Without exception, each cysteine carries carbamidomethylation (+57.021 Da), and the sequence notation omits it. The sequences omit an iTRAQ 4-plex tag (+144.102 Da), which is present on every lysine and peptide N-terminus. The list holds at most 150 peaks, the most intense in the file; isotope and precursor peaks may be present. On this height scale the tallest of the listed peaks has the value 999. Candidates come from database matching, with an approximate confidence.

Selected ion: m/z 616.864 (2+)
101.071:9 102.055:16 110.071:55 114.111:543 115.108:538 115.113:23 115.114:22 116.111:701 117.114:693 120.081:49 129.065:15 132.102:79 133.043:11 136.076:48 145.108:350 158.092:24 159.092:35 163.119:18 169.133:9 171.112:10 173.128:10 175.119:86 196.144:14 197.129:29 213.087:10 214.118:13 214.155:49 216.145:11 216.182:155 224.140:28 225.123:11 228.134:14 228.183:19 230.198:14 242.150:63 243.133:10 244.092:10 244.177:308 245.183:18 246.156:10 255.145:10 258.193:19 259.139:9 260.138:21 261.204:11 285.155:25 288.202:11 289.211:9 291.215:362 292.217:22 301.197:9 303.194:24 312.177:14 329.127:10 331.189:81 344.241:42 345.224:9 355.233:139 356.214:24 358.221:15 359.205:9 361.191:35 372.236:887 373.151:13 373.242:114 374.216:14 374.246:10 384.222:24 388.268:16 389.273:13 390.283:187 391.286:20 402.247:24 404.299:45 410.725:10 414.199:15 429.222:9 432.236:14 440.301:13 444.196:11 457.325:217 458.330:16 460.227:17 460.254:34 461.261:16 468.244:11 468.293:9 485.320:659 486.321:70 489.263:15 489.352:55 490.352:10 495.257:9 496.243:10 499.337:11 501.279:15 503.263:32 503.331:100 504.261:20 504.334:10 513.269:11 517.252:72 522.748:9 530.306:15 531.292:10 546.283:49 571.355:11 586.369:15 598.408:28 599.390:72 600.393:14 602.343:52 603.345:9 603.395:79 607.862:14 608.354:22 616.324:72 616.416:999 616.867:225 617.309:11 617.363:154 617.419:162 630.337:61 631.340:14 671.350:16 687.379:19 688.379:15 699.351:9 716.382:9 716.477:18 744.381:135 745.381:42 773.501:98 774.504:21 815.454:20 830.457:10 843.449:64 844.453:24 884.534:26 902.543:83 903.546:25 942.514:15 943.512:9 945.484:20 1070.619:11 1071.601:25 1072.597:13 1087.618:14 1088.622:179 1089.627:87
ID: WEGLNVVK
ID confidence: almost certain, 99%
Molecular formula: C52[13C]6H93N13[15N]2O14
Calculated mass: 1231.7168 Da
Share of listed intensity explained: 46%
Cleavages seen: 7 of 7
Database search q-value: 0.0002
Precursor neutral mass: 1231.713 Da
Peptide ends: one end was not made by the enzyme
Residues whose order the peaks leave open: none
Annotated peaks:
291.215 → y1
390.283 → y2
489.352 → y3
603.395 → y4
716.477 → y5
773.501 → y6
902.543 → y7
331.189 → b1
460.227 → b2
517.252 → b3
630.337 → b4
744.381 → b5
843.449 → b6
942.514 → b7
586.369 → y4-17
884.534 → y7-18
303.194 → a1
432.236 → a2
489.263 → a3
602.343 → a4
716.382 → a5
815.454 → a6
607.862 → parent-18^2
608.354 → parent-17^2
616.867 → parent^2
285.155 → internal GLN
384.222 → internal GLNV
414.199 → internal EGLN
102.055 → immonium E
159.092 → immonium W
145.108 → whole tag
114.111 → tag reporter
115.108 → tag reporter
115.113 → tag reporter
115.114 → tag reporter
116.111 → tag reporter
117.114 → tag reporter
292.217 → y1 13C
391.286 → y2 13C
490.352 → y3 13C
603.345 → a4 13C
617.363 → parent^2 13C
631.340 → b4 13C
745.381 → b5 13C
774.504 → y6 13C
844.453 → b6 13C
903.546 → y7 13C
943.512 → b7 13C

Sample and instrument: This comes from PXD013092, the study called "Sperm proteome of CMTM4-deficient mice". Organism: Mus musculus. Experimental condition: material: sperm; itraq mix: Cmtm4 knockout and wild type. The sample was digested using trypsin. The experiment used Q Exactive as its mass spectrometer.